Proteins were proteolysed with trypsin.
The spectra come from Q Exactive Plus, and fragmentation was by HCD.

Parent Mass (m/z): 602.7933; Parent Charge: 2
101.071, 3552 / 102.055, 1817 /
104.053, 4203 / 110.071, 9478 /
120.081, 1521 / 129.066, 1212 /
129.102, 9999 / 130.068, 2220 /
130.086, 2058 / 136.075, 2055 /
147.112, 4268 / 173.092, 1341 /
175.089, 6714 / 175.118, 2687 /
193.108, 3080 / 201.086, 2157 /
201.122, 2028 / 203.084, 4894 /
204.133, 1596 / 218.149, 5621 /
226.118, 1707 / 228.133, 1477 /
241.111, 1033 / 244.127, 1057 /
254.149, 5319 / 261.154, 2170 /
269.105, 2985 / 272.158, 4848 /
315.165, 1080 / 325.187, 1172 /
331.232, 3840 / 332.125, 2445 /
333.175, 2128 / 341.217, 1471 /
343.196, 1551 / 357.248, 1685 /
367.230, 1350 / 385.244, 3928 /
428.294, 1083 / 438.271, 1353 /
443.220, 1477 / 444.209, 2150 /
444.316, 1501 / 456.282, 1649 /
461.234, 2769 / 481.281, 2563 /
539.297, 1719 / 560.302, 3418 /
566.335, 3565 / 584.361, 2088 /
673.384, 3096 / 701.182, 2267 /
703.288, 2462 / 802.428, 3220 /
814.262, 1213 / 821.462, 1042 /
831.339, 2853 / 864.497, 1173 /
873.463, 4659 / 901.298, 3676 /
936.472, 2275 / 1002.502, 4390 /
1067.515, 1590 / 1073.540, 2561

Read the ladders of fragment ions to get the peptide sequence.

Charge 2+ and m/z 602.7933 put the neutral mass of the precursor at 1203.572 Da.

y-ion series, C-terminus onward, starting at 19.018 (water plus a proton):
y1 147.112: +128.094 = K
y2 261.154: +114.042 = N
y(n) 936.472: +675.318 = residues not identified by this step
y(n) 1067.515: +131.043 = M
Spacing between the final y ion and MH+: 137.06 = H

From the N-terminus, the b series, with one proton (1.007) as its origin:
b2 269.105: +268.098 = tentatively H + M, order unknown
b(n) 703.288: +434.183 = residues not identified by this step
b(n) 831.339: +128.051 = Q
Last b -> MH+ - H2O (whole peptide): 355.23 = residues not identified by this step

From b 831.339, y 261.154 and the neutral mass: 113.09 = L/I

Partial sequence: HM[434.183]QLNK. L is written for L/I.

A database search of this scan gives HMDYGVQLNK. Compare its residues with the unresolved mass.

The gap of 434.183 is DYGV, calculated 434.180.
The whole peptide comes to 1203.571 Da, against 1203.572 measured.

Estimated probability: 99%
Matched peaks: 129.102 = y1-H2O | 110.071 = imm(H) | 147.112 = y1 | 104.053 = imm(M) | 101.071 = imm(Q) | 269.105 = b2 | 831.339 = b7 | 703.288 = b6 | 936.472 = y8 | 261.154 = y2 | 130.086 = y1-NH3 | 136.075 = imm(Y) | 1067.515 = y9 | 341.217 = internal-VQL | 244.127 = y2-NH3 | 241.111 = a2